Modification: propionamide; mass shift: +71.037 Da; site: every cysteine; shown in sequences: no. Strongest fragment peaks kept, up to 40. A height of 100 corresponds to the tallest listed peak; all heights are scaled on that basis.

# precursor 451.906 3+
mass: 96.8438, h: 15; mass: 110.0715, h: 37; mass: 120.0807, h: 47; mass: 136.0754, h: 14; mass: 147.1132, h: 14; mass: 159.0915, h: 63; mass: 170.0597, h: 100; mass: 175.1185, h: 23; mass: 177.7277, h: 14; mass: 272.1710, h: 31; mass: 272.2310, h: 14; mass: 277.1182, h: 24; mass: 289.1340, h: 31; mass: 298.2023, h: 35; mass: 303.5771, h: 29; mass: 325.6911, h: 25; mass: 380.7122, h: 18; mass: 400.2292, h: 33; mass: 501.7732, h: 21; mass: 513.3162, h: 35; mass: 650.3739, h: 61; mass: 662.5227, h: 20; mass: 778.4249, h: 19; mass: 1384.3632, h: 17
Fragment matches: {"175.1185": "y1 +R", "272.1710": "y2 +P", "400.2292": "y3 +Q", "513.3162": "y4 +I", "650.3739": "y5 +H", "325.6911": "y5^2", "778.4249": "y6 +Q", "501.7732": "y8-H2O^2", "277.1182": "int. FE", "110.0715": "immonium H", "120.0807": "immonium F", "159.0915": "immonium W"}
Best match: WFEIQHIQPR
Match confidence: confident
Mods: none | Elemental formula: C64H92N18O15 | Theoretical neutral mass: 1352.6990 Da | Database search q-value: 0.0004 | Protein's organism: Bos taurus | Order not shown by the fragments: W1-I4

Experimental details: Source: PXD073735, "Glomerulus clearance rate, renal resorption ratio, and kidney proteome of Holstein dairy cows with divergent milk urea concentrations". The material is from Bos taurus. Digest: trypsin. Spectra from Q Exactive HF.